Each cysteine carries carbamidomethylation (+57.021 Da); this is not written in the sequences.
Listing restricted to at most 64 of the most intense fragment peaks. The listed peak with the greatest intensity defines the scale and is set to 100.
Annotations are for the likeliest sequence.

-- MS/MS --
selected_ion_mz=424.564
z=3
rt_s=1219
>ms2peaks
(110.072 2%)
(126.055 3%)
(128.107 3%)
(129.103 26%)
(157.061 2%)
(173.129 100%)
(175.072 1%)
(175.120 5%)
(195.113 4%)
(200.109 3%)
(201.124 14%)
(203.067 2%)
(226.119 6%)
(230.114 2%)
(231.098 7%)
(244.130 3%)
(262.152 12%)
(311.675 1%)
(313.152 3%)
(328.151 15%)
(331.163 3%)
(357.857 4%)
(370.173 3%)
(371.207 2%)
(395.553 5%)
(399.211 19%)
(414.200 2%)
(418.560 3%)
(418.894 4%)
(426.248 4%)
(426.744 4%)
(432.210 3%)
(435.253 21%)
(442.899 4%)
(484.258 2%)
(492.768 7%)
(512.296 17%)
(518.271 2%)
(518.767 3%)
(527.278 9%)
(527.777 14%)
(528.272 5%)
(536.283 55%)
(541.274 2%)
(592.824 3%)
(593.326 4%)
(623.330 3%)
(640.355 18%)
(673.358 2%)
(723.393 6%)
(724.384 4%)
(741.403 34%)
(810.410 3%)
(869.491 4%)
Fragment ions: 175.120 -> y1 +R | 262.152 -> y2 +S | 399.211 -> y3 +H | 200.109 -> y3 2+ | 512.296 -> y4 +L | 640.355 -> y5 +Q | 741.403 -> y6 +T | 371.207 -> y6 2+ | 869.491 -> y7 +K | 435.253 -> y7 2+ | 492.768 -> y8 2+ +D | 536.283 -> y9 2+ +S | 357.857 -> y9 3+ | 592.824 -> y10 2+ +L | 395.553 -> y10 3+ | 201.124 -> b2 +SL | 623.330 -> y5-NH3 | 311.675 -> y5-H2O 2+ | 723.393 -> y6-H2O | 426.248 -> y7-H2O 2+ | 426.744 -> y7-NH3 2+ | 484.258 -> y8-NH3 2+ | 527.278 -> y9-H2O 2+ | 173.129 -> a2 | 418.560 -> parent-H2O 3+ | 175.072 -> internal SD-CO | 203.067 -> internal SD | 230.114 -> internal TQ | 244.130 -> internal DK | 313.152 -> internal SDK-H2O | 331.163 -> internal SDK | 432.210 -> internal SDKT | 110.072 -> imm H | 418.894 -> parent-H2O 3+ iso1
Match: SLSDKTQLHSR
Probability: 99%
Share of listed intensity explained: 77%; Source protein: Fermitin family homolog 3 (FERMT3, Q86UX7); Organism: Homo sapiens; Precursor neutral mass: 1270.670 Da; Stretches of unproven order: none

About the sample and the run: Sample origin: Homo sapiens. The peptide ions were fragmented by HCD.